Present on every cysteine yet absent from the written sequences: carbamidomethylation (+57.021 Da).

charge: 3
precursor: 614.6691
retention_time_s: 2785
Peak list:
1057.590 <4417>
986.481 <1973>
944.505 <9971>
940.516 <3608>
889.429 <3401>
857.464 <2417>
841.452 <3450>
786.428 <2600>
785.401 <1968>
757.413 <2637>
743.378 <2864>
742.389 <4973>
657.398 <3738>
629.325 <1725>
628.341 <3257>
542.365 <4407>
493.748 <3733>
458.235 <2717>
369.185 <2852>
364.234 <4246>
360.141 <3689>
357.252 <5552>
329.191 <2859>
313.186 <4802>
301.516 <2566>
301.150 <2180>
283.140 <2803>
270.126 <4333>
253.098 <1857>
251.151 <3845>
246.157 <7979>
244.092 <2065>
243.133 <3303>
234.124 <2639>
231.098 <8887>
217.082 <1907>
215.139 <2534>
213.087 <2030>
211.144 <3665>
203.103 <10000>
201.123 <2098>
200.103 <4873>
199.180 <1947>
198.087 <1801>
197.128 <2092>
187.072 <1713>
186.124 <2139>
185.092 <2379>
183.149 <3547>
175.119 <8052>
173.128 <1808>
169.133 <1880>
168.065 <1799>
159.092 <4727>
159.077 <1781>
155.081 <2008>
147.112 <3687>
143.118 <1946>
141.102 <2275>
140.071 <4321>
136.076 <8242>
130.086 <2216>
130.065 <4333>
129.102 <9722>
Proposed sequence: TEELAQLISAEN[+0.9840]GKPIK (confidence 0.65); or TEEIAQLISAEN[+0.9840]GKPIK (confidence 0.35)
Mass alone cannot separate the I and L versions.
Explained peaks, assuming the first: y1+ = 147.112; y3+ = 357.252; y5+ = 542.365; y6+ = 657.398; y7+ = 786.428; y8+ = 857.464; y9+ = 944.505; y10+ = 1057.590; b2+ = 231.098; b3+ = 360.141; b7+ = 785.401; b14++ = 743.378; y1-H2O+ = 129.102; y1-NH3+ = 130.086; b2-H2O+ = 213.087; a2+ = 203.103; a7+ = 757.413; internal N[+0.9840]GK = 301.150; internal LAQ = 313.186

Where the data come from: Sample: Streptomyces peucetius subsp. caesius. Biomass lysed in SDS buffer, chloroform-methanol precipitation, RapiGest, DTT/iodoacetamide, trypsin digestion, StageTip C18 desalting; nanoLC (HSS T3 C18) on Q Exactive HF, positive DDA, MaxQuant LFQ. The protease here was trypsin. The mass spectrometer used was Q Exactive HF, with HCD as the fragmentation method.